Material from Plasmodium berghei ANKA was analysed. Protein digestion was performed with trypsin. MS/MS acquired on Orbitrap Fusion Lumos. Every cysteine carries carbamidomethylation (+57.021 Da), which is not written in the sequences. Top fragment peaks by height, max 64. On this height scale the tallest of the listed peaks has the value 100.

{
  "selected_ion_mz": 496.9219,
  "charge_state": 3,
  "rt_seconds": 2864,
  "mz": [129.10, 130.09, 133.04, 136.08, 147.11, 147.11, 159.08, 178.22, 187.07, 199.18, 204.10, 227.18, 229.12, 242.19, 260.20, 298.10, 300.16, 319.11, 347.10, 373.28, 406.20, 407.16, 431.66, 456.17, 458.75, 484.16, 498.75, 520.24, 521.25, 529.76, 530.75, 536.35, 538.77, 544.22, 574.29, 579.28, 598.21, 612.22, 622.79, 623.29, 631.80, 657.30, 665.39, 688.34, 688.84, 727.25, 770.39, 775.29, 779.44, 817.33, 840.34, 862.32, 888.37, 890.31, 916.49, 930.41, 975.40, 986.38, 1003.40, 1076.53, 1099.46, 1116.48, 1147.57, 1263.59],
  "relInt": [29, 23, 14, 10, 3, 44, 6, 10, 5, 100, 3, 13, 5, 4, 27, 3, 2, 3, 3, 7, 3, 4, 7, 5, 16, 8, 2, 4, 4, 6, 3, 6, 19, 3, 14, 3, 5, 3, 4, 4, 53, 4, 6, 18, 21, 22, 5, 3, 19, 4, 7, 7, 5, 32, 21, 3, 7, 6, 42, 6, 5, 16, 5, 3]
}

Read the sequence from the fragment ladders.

Neutral precursor mass: 1487.744 Da, from m/z 496.9219 at charge 3+.

With water plus a proton (19.018) as the starting point, the y ladder from the C-terminus reads:
y1 147.11: +128.09 = K
y2 260.20: +113.09 = L/I
y3 373.28: +113.08 = L/I
y4 536.35: +163.07 = Y
y5 665.39: +129.04 = E
y6 779.44: +114.05 = N
y7 916.49: +137.05 = H
y8 1076.53: +160.04 = C(+57.02)
y9 1147.57: +71.04 = A
Subtract the last y ion from the whole peptide (MH+): 341.18 = a gap, not read here

The b ions, taken from the N-terminus, build up from a proton (1.007):
b2 227.18: +226.17 = a gap consistent with L/I + L/I
b 1116.48: +889.30 = a gap, not read here
The gap from the last b ion to the whole peptide (MH+, less water) is 354.26, which corresponds to a gap, not read here

Given the precursor mass, the b ion at 227.18 and the y ion at 1147.57 break bonds that are 115.01 apart: D

Together the steps give <226.17>DACHNEYLLK, with each open stretch written as its mass. Mass does not tell L from I, so L stands for either.

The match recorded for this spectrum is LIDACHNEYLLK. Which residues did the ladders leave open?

LI accounts for the 226.17 gap (calc. 226.168).
The whole peptide comes to 1487.744 Da, against 1487.744 measured.

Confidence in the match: 99%
Peak identities: a2 199.18; y10(2+) 631.80; y1 147.11; y1-H2O 129.10; y2 260.20; y1-NH3 130.09; y11(2+) M+1 688.84; y7 916.49; y6 779.44; y8(2+) 538.77; y11(2+) 688.34; y7(2+) 458.75; b9 1116.48; C(cam) immonium 133.04; y9(2+) 574.29; b2 227.18; Y immonium 136.08; internal DACH 484.16; y3 373.28; internal DA-CO 159.08; y8 1076.53; y4 536.35; y5 665.39; y8-H2O(2+) 529.76; internal DA 187.07; b9-NH3 1099.46; internal ID 229.12; y9 1147.57; y10-NH3(2+) 623.29; y2-H2O 242.19; internal NEY 407.16; y10-H2O(2+) 622.79; internal NEYL 520.24; internal DAC 347.10; internal HNEY 544.22; internal CH 298.10; internal EYL 406.20; internal IDA 300.16